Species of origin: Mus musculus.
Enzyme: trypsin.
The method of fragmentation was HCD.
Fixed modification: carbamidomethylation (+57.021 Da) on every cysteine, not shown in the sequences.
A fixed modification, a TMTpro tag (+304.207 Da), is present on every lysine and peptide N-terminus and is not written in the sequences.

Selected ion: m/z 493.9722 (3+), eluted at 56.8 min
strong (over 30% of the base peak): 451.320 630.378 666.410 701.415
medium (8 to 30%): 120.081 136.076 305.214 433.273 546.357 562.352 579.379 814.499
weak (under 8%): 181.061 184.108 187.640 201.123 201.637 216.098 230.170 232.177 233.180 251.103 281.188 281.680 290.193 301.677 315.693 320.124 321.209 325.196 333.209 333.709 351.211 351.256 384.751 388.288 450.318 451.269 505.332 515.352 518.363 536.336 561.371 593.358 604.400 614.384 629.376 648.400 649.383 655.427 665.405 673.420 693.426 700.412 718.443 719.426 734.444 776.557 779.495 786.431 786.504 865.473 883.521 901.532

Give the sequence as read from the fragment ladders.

Precursor m/z 493.9722, charge 3+, neutral mass 1478.895 Da.

y series, read from the C-terminus, beginning at water plus a proton (19.018):
y1 451.320: +432.302 = K(+304.21)
y2 579.379: +128.059 = Q
y3 666.410: +87.031 = S
y4 779.495: +113.085 = L/I
Last y ion to MH+: 700.41 = an unassigned stretch

We read the b series from the N-terminus, starting from a proton (1.007):
b2 515.352: +514.345 = a gap that may be L/I + P, after taking off the terminal +304.21 (this step gives no order)
b3 630.378: +115.026 = D
b4 701.415: +71.037 = A
b5 814.499: +113.084 = L/I
b6 901.532: +87.033 = S
Mass difference, last b ion to MH+ minus H2O: 560.36 = a gap that may be K(+304.21) + Q (this step gives no order)

From these steps alone: <514.345>DALSQK. L stands for leucine or isoleucine, which have the same mass.

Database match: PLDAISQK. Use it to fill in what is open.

The gap of 514.345 is [+304.2071]-PL, calculated 514.344.
The peptide's calculated mass is 1478.895 Da.

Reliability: 0.99
What each peak is: 201.123 (int(IS)), 216.098 (int(SQ)), 281.680 (y2-NH3^2), 290.193 (y2^2), 305.214 (cleaved tag), 325.196 (y3-NH3^2), 333.709 (y3^2), 451.320 (y1), 515.352 (b2), 561.371 (y2-H2O), 562.352 (y2-NH3), 579.379 (y2), 630.378 (b3), 648.400 (y3-H2O), 649.383 (y3-NH3), 666.410 (y3), 673.420 (a4), 701.415 (b4), 779.495 (y4), 786.504 (a5), 814.499 (b5), 883.521 (b6-H2O), 901.532 (b6)